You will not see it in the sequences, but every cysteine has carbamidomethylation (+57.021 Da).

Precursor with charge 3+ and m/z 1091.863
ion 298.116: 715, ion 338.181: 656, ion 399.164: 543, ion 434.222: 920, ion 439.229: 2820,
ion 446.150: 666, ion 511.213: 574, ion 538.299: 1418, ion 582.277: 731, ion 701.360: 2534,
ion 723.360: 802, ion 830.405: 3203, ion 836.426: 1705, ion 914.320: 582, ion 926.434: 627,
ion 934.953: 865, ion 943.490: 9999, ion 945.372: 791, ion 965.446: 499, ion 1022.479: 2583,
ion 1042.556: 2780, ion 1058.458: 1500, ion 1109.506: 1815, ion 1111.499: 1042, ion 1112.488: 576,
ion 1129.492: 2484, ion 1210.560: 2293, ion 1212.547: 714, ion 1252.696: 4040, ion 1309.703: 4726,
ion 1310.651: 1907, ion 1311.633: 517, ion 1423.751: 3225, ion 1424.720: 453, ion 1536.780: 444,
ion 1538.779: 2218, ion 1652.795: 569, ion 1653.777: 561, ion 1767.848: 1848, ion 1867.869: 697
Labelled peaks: {"434.222": "y4", "511.213": "internal-PSDGPG", "945.372": "b10", "965.446": "y9", "1022.479": "y10", "1058.458": "b11", "1109.506": "y11", "1129.492": "b12", "1210.560": "y12"}
Rank 1: ADLGAGESDEIAPSDGPGVLIVTSGEGTMLTEGK
Assignment confidence: 90%
Modifications: none; Intensity explained: 20%; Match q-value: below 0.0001; Source protein: Mannose-6-phosphate isomerase (SMACR_09165, A0A8S8ZWY9); Residues: 343-376; Taxon: Sordaria macrospora; Neutral mass: 3272.567 Da; Order not shown by the fragments: A1-E10, P13-V22, E26-L30, T31-K34

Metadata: In terms of species, the sample is from Sordaria macrospora. The sample: strain: R19027 (wild type); genotype: wild type; genome: PRJNA391581; material: mycelium; time: 7 days; medium: BMM liquid medium; method: trypsin digestion, pH 8. Protein digestion was performed with trypsin.